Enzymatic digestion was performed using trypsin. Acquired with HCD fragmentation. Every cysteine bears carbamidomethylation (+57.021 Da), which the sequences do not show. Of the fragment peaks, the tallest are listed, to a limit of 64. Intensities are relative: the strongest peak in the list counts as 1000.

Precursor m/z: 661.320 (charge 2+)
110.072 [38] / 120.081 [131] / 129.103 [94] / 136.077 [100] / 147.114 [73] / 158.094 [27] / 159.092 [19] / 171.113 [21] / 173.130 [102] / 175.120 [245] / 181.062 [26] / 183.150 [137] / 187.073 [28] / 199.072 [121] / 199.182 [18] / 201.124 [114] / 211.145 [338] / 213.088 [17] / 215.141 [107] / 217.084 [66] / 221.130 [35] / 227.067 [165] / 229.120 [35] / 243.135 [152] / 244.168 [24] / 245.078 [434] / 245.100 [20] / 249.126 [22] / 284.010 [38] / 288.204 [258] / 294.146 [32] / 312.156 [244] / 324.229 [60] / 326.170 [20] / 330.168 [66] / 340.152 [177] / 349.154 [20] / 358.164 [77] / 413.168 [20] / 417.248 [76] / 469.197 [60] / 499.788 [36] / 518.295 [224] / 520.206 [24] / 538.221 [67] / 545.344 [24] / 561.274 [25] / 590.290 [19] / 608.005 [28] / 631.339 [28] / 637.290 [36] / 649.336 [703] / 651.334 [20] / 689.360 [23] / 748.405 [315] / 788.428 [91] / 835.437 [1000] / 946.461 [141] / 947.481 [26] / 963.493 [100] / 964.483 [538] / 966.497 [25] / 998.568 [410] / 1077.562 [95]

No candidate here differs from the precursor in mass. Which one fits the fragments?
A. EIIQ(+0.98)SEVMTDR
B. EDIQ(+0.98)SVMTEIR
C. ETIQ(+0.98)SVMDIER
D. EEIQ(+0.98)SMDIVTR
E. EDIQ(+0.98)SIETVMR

Option B.

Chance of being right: 99%
Explained peaks: 835.437 (y7), 649.336 (y5), 964.483 (y8), 245.078 (b2), 748.405 (y6), 288.204 (y2), 175.120 (y1), 518.295 (y4), 340.152 (b3-H2O), 227.067 (b2-H2O), 243.135 (internal-IQ(+0.98)), 946.461 (y8-H2O), 201.124 (internal-DI-CO), 215.141 (internal-IQ(+0.98)-CO), 1077.562 (y9), 358.164 (b3), 417.248 (y3), 217.084 (a2), 330.168 (a3), 469.197 (b4-H2O), 229.120 (internal-DI), 158.094 (y1-NH3)